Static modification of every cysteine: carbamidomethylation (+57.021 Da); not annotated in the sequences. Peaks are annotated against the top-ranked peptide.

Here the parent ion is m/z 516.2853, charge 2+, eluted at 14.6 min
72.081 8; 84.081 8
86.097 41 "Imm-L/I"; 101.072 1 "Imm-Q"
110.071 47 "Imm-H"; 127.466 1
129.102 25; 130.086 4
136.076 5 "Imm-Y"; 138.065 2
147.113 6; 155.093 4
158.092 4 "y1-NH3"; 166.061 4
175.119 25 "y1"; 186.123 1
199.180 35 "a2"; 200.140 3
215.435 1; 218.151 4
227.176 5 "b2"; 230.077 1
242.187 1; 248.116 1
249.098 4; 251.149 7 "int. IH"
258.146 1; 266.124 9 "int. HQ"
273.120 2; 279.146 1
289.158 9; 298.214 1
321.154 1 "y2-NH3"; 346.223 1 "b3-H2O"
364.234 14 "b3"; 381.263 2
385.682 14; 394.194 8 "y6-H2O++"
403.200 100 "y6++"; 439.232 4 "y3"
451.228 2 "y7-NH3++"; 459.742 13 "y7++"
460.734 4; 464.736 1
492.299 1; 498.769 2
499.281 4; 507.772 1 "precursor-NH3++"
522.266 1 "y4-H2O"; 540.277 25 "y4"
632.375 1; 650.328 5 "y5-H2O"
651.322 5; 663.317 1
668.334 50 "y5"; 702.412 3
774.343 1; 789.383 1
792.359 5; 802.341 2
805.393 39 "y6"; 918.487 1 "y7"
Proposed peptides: {"IIHQTTYR": "firm"}
Theoretical neutral mass: 1030.5560 Da | Share of listed intensity explained: 76% | Bond coverage: 6 of 7 | Neutral mass: 1030.556 Da | Order not shown by the fragments: T6-Y7

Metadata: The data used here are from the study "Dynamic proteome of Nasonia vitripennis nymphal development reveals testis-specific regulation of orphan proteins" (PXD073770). Species sampled: Nasonia vitripennis. For digestion, trypsin was used. Instrument used: Q Exactive HF.